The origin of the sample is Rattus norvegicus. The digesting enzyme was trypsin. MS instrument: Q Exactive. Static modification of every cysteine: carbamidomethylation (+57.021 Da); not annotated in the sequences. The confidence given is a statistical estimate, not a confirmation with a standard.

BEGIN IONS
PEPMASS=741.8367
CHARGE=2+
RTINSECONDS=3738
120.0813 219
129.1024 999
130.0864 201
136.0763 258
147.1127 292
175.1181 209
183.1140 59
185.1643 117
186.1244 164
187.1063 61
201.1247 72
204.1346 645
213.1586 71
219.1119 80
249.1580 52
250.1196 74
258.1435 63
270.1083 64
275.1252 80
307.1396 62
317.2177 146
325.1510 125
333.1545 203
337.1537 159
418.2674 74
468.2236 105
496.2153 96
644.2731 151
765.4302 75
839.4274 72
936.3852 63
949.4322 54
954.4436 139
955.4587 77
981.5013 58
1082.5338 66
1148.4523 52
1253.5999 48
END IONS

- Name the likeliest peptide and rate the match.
  [Gln->pyro-Glu]-QASMKDYEETIGK (90%)

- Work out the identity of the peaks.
  m/z 129.1024: y1-H2O+
m/z 204.1346: y2+
m/z 147.1127: y1+
m/z 136.0763: imm(Y)
m/z 130.0864: y1-NH3+
m/z 186.1244: y2-H2O+
m/z 644.2731: b6+
m/z 317.2177: y3+
m/z 954.4436: y8+
m/z 418.2674: y4+
m/z 839.4274: y7+
m/z 1082.5338: y9+
m/z 270.1083: b3+
m/z 936.3852: b8+
m/z 187.1063: y2-NH3+
m/z 1148.4523: b10-H2O+

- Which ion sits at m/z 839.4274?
  The peak at m/z 839.4274 is the ion y7+, which here means the last 7 residues (YEETIGK), charge 1+.

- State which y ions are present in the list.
  y1, y2, y3, y4, y7, y8 and y9.